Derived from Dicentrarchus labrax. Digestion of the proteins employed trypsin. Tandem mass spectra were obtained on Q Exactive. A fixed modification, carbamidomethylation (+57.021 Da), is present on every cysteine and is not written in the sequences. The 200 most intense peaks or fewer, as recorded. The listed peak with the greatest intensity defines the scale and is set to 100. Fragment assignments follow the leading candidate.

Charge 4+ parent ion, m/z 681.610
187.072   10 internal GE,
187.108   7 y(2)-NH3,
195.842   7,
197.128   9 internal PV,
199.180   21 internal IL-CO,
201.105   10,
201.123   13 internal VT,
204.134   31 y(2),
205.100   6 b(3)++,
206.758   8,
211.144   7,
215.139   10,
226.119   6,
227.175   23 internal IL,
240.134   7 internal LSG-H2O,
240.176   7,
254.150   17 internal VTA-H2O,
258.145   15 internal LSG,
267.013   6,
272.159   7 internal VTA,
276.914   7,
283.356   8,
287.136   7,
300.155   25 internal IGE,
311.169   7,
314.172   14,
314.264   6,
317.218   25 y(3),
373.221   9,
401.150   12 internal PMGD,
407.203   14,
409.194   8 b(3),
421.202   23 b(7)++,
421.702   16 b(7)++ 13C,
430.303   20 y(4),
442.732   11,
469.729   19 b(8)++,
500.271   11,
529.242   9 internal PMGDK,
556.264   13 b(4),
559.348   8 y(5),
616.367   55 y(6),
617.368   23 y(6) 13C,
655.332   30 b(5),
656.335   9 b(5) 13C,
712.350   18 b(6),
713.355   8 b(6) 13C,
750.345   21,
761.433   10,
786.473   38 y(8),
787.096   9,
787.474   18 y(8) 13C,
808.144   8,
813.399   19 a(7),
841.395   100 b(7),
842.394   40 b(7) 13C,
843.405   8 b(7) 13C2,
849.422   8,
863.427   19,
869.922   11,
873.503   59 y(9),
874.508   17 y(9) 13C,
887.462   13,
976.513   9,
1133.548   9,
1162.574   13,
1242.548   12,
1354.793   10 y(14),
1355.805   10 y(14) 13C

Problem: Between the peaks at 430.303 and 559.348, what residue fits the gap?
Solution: Here the gap is 129.045, a match for glutamate (E) with its residue mass of 129.043.

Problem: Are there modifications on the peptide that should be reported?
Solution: No modification to report.

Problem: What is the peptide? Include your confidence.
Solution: HRDFVGEPMGDKPVTALSGIGEILGK (very strong)

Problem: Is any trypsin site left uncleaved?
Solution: Yes: after R2 (1 in all).

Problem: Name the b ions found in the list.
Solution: b3, b4, b5, b6, b7 and b8.

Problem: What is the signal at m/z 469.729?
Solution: That peak, m/z 469.729, is b(8)++: the first 8 residues (HRDFVGEP), charge 2+.